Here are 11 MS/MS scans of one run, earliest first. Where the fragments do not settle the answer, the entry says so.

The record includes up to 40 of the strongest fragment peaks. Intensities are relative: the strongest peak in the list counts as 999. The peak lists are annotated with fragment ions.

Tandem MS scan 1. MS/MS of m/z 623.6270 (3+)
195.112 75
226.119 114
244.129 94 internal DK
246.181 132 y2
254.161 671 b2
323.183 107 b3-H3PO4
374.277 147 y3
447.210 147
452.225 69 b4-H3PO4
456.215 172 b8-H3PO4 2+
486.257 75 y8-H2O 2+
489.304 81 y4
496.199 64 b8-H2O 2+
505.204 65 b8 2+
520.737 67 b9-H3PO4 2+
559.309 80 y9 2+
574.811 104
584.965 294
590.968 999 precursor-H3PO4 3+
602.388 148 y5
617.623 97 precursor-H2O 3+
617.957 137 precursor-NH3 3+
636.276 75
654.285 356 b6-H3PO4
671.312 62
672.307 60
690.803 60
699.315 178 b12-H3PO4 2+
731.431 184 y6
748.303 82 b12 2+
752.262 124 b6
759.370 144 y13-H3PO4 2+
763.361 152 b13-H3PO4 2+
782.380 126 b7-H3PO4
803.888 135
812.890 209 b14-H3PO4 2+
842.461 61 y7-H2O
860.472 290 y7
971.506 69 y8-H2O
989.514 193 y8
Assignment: RPS[Phospho]ESDKEEELDKVK
Confidence: 0.90
Other possibilities: RPSES[Phospho]DKEEELDKVK, probability 0.05
Same sequence; the site is what is uncertain.

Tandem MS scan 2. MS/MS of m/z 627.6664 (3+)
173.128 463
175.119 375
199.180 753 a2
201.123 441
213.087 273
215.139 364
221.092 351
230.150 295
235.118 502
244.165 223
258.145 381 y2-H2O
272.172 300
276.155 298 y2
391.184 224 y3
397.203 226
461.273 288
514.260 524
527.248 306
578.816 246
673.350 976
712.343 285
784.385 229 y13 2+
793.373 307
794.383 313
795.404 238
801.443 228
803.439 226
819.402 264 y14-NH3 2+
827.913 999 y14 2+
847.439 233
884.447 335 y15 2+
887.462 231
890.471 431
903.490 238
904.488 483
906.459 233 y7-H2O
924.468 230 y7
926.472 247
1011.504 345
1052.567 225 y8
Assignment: ILSDDTALKEYKIDEK
Confidence: 0.90

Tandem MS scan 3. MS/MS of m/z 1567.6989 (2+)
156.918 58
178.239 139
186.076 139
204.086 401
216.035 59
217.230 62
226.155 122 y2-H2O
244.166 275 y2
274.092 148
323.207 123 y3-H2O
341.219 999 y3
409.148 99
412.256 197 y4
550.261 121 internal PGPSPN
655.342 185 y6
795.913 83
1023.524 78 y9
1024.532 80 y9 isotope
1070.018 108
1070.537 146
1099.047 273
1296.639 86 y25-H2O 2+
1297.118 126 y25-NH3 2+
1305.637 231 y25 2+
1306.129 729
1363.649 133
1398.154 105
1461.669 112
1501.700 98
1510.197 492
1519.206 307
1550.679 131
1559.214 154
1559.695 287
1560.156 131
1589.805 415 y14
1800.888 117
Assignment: QNS[Phospho]DPTSEGPGPSPNPPSWVRPDNEAPPK
Confidence: 0.50
Other possibilities: QNSDPTSEGPGPS[Phospho]PNPPSWVRPDNEAPPK, probability 0.20; QNSDPTS[Phospho]EGPGPSPNPPSWVRPDNEAPPK, probability 0.10; QNSDPT[Phospho]SEGPGPSPNPPSWVRPDNEAPPK, probability 0.05
Same sequence; the site is what is uncertain.

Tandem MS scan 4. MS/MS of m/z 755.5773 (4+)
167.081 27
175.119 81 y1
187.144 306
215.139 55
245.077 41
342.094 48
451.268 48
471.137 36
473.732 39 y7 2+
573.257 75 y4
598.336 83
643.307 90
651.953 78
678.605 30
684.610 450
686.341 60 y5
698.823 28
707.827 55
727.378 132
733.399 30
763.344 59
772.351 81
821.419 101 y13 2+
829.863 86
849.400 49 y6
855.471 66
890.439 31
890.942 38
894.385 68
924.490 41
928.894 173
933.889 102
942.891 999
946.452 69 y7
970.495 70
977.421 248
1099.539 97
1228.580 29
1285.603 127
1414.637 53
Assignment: ASDSGPSSSSSSSSS[Phospho]PPRTPFPYITC[Carbamidomethyl]HR
Confidence: 0.15
Other possibilities: AS[Phospho]DSGPSSSSSSSSSPPRTPFPYITC[Carbamidomethyl]HR, probability 0.05; ASDS[Phospho]GPSSSSSSSSSPPRTPFPYITC[Carbamidomethyl]HR, probability 0.05
Same sequence; the site is what is uncertain.

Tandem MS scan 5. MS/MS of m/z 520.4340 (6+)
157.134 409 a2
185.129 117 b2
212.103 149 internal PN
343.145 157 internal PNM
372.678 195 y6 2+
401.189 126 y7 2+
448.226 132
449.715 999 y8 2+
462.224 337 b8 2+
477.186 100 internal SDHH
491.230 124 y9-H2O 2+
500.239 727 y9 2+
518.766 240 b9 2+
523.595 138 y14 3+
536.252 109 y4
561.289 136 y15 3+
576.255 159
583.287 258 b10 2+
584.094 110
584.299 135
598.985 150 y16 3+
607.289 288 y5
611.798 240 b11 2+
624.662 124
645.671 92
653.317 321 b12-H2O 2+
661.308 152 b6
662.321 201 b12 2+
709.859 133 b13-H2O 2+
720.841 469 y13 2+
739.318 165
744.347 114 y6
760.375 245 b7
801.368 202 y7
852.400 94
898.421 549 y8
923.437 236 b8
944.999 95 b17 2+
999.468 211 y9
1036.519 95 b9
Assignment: ALSDHHVYLEGTLLKPNMVTPGHAC[Carbamidomethyl]TQK
Confidence: 0.99

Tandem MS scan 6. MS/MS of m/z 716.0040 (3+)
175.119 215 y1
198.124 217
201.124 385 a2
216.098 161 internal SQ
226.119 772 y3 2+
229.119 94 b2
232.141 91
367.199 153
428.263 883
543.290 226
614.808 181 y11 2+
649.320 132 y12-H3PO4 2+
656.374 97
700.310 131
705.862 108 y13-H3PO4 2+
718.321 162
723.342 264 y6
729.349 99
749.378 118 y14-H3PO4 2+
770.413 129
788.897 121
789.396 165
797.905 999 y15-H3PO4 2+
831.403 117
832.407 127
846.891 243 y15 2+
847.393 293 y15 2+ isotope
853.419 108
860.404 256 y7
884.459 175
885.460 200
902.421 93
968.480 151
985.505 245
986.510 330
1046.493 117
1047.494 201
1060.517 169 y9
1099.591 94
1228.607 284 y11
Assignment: DLPQPSLS[Phospho]PASLHSQGFER
Confidence: 0.99
Probable second peptide in the scan: KAC[Carbamidomethyl]ADATLSQITNNIDPVGR [z=3] - y2 at 232.14, y4 at 428.26, y5 at 543.29, y6 at 656.37, b7 at 718.32, y7 at 770.41, b8 at 831.40, y8 at 884.46, y9 at 985.51, b10 at 1046.49

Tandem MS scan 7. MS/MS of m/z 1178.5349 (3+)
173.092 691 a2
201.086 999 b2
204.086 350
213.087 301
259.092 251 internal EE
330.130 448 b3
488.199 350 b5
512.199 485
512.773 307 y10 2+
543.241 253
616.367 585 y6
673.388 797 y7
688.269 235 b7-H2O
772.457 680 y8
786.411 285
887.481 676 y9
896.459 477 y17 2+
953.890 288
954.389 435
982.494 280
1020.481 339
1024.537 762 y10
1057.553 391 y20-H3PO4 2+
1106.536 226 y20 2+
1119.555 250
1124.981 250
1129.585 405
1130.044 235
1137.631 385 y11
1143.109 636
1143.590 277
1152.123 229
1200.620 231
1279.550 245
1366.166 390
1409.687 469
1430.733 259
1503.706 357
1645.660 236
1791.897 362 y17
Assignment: AEETGMSSEDDGLPRS[Phospho]PPEMSLLHDVGPGTTIK
Confidence: 0.80
Other possibilities: AEETGMSSEDDGLPRSPPEMS[Phospho]LLHDVGPGTTIK, probability 0.10
Same sequence; the site is what is uncertain.

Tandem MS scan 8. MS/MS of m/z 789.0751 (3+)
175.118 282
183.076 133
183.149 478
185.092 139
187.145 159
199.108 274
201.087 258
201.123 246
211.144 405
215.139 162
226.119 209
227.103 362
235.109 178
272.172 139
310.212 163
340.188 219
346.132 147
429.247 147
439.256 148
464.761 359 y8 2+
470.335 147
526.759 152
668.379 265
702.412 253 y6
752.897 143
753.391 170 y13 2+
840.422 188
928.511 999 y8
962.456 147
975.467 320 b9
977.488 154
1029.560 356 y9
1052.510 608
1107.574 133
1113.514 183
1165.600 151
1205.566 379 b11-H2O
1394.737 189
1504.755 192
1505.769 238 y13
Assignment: GKLTPS[Phospho]PVDFTITPETLQNVK
Confidence: 0.45
Other possibilities: GKLT[Phospho]PSPVDFTITPETLQNVK, probability 0.45
Same sequence; the site is what is uncertain.

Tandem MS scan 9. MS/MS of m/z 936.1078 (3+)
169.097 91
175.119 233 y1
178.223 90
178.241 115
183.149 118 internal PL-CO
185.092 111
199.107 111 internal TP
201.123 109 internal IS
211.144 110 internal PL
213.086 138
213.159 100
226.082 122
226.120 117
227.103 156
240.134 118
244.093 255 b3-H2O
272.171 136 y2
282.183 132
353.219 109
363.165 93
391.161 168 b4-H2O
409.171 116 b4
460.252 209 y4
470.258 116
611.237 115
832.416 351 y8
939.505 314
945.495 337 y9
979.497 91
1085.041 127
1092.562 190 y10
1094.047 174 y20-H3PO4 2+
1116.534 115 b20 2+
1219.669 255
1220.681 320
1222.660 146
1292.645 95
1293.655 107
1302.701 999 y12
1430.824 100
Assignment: SSSFISS[Phospho]IDDEQKPLFLGTVDSTPR
Confidence: 0.55
Other possibilities: SSSFIS[Phospho]SIDDEQKPLFLGTVDSTPR, probability 0.35
Same sequence; the site is what is uncertain.

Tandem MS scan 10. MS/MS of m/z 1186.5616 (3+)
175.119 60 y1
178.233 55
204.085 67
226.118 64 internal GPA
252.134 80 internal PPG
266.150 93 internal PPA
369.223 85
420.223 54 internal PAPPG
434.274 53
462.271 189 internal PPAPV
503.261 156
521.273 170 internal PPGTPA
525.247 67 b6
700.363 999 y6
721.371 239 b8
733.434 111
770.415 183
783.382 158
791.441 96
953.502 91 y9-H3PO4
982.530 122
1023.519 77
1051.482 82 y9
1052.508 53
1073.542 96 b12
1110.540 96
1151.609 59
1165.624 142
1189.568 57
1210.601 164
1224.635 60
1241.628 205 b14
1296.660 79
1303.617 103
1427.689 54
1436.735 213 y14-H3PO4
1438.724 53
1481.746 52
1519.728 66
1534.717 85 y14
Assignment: GAMPPAPVPPGTPAPPGPATMMPDGTLGLT[Phospho]PPTTER
Confidence: 0.90

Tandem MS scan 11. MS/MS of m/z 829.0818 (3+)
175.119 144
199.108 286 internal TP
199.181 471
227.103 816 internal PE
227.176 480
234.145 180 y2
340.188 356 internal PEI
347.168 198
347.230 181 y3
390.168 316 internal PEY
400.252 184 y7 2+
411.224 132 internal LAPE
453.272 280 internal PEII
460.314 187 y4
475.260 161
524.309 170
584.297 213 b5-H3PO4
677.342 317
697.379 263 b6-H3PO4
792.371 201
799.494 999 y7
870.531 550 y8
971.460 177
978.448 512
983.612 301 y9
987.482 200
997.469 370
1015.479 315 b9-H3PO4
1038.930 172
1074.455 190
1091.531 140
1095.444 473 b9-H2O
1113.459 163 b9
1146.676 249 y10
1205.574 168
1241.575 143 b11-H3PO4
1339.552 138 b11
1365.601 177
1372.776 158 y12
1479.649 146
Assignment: GRTWT[Phospho]LC[Carbamidomethyl]GTPEYLAPEIILSK
Confidence: 0.60
Other possibilities: GRT[Phospho]WTLC[Carbamidomethyl]GTPEYLAPEIILSK, probability 0.40
Same sequence; the site is what is uncertain.
Probable second peptide in the scan: LLLAGYDDFNC[Carbamidomethyl]NIWDAMKGDR [z=3] - y1 at 175.12, b2 at 227.18, y3 at 347.17, y4 at 475.26, y6 at 677.34, y7 at 792.37, y8 at 978.45, y9 at 1091.53, y10 at 1205.57, y11 at 1365.60, y12 at 1479.65

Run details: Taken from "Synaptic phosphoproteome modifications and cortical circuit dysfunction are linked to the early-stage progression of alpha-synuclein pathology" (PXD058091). Sample origin: Mus musculus. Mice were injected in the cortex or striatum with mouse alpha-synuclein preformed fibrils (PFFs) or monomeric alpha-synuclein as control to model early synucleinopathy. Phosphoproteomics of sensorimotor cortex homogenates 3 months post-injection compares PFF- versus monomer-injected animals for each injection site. Conditions of this sample: strain: C57; material: sensorimotor cortex homogenate; treatment: alpha-synuclein preformed fibrils; time: 3 months post-injection; extract: phosphopeptide enrichment (PolyMAC). Digested with trypsin. Instrument = Orbitrap Fusion Lumos; fragmentation = HCD.